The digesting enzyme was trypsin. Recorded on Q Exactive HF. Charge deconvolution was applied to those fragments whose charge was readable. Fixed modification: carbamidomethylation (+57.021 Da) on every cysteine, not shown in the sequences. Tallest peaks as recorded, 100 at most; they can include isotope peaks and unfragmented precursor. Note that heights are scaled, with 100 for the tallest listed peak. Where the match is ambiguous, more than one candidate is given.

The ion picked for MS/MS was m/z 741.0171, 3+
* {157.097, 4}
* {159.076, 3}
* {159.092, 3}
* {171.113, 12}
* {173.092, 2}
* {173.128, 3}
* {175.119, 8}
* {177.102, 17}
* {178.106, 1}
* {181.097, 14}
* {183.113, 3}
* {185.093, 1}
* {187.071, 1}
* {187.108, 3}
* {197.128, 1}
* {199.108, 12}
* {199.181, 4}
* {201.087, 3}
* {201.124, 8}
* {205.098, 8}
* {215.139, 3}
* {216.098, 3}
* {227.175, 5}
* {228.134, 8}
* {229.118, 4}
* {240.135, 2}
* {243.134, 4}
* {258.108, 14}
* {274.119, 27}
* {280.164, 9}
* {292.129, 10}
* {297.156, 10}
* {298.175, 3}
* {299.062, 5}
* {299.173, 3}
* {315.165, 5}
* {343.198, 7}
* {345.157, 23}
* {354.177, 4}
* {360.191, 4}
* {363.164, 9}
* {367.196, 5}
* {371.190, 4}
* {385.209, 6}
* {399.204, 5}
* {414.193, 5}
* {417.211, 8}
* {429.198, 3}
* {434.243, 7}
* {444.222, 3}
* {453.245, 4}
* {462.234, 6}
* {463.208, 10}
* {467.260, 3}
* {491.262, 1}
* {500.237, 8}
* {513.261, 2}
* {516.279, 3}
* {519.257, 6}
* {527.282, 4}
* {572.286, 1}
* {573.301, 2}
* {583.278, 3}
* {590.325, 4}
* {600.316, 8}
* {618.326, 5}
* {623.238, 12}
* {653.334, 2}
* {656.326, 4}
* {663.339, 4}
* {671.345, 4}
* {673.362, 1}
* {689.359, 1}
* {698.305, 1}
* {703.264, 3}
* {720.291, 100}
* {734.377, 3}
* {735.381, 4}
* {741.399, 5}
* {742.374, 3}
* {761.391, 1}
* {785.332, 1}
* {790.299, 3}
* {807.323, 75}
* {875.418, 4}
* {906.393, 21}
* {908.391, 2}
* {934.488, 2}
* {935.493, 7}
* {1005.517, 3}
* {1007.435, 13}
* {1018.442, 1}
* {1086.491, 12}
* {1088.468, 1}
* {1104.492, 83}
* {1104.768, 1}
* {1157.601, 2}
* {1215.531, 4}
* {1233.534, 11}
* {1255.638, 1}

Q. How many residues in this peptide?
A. Its length is 22 residues.

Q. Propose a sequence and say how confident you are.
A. GFSAVGVAADIEPTVSPCGACR 0.99

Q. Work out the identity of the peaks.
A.
internal VG	157.097
internal SA	159.076
internal AV	171.113
internal TV-CO	173.128
y1	175.119
a2	177.102
a2 13C	178.106
internal PT-H2O	181.097
internal TV-H2O	183.113
internal SP	185.093
internal AD	187.071
internal VS	187.108
internal PT	199.108
internal TV	201.124
b2	205.098
internal IE-CO	215.139
internal AVG	228.134
internal DI	229.118
internal IE	243.134
internal AAD	258.108
b3-H2O	274.119
internal PTV-H2O	280.164
b3	292.129
internal PTV	298.175
internal GVAA	299.173
internal SAVG	315.165
b4-H2O	345.157
b4	363.164
internal AADI	371.190
internal PTVS	385.209
internal ADIE	429.198
a5	434.243
b5-H2O	444.222
b5	462.234
y4	463.208
a6	491.262
b6	519.257
a7	590.325
b7-H2O	600.316
b7	618.326
y5	623.238
b8-H2O	671.345
b8	689.359
y6-NH3	703.264
y6	720.291
y7-NH3	790.299
y7	807.323
b10	875.418
y8	906.393
y9	1007.435
y10-H2O	1086.491
y10	1104.492
y11-H2O	1215.531
y11	1233.534

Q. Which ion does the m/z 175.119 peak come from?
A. m/z 175.119 is due to y1, that is, the last residue (R), charge 1+.

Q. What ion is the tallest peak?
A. Ion y6 is the peak at m/z 720.291: the last 6 residues (PCGACR), charge 1+.